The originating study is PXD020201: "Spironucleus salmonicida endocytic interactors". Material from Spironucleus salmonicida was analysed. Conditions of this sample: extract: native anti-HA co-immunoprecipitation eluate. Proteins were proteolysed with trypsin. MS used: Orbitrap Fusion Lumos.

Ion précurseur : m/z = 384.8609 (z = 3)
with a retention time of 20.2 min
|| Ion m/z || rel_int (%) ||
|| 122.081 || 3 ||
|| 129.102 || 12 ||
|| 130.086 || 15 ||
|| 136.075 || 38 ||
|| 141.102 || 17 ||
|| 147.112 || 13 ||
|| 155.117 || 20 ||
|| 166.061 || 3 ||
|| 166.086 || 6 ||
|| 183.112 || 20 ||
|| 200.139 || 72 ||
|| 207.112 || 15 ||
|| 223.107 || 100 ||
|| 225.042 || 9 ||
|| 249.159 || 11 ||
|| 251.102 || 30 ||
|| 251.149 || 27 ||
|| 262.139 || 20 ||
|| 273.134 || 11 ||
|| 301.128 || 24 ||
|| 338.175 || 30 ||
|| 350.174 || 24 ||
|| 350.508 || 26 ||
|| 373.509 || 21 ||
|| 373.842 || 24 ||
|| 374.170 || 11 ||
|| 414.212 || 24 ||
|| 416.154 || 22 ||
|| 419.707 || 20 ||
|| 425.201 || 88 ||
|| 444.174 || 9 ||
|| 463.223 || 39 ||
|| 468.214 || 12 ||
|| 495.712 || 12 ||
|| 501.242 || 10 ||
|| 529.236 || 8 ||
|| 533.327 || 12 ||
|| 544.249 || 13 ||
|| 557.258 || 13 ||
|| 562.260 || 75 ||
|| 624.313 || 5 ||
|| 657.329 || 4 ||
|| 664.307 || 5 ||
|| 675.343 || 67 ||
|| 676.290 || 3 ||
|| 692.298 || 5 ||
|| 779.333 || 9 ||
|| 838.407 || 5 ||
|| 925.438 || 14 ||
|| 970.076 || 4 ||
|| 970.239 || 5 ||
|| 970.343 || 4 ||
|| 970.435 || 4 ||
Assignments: 147.11 y1, 262.14 y2, 425.20 y3, 562.26 y4, 675.34 y5, 338.18 y5++, 838.41 y6, 419.71 y6++, 925.44 y7, 463.22 y7++, 129.10 y1-H2O, 130.09 y1-NH3, 544.25 y4-H2O, 657.33 y5-H2O, 200.14 a2, 223.11 int SY-CO, 251.10 int SY, 251.15 int LH, 273.13 int HY-CO, 301.13 int HY, 414.21 int YLH, 416.15 int HYD, 501.24 int SYLH, 529.24 int LHYD, 136.08 immonium Y
Ranking:
* NISYLHYDK [confident]
Molecular formula: C53H77N13O16
Intensity explained: 71%
Taxon: Spironucleus salmonicida